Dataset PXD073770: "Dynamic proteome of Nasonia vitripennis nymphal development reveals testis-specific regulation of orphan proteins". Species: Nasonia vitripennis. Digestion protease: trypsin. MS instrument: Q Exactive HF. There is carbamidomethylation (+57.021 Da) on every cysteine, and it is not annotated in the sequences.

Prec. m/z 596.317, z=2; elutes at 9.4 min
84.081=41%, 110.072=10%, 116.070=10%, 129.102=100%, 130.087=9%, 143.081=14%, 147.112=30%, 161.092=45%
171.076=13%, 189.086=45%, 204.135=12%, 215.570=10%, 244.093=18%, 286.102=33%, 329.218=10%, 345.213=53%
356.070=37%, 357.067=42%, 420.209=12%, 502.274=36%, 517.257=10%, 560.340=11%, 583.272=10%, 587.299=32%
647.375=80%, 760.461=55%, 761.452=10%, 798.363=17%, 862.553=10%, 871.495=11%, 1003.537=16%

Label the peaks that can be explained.
y1 147.112, y3 345.213, y5 560.340, y6 647.375, y7 760.461, y9 1003.537, y9^2 502.274, b2 189.086, y1-H2O 129.102, y1-NH3 130.087, y8-NH3 871.495, b2-H2O 171.076, b3-H2O 286.102, a2 161.092, prec-H2O^2 587.299, int DQ 244.093, imm(K-NH3) 84.081

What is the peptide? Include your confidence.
{"STDQLSSKPTK": "firm, 99%"}

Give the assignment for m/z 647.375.
The signal at m/z 647.375 is annotated y6: the last 6 residues (SSKPTK), charge 1+.

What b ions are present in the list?
b2.

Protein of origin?
Kazal-like domain-containing protein (A0A7M7QMC3), residues 119 to 129 (other genes whose proteins hold it: 3).

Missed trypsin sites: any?
Missed sites: 0.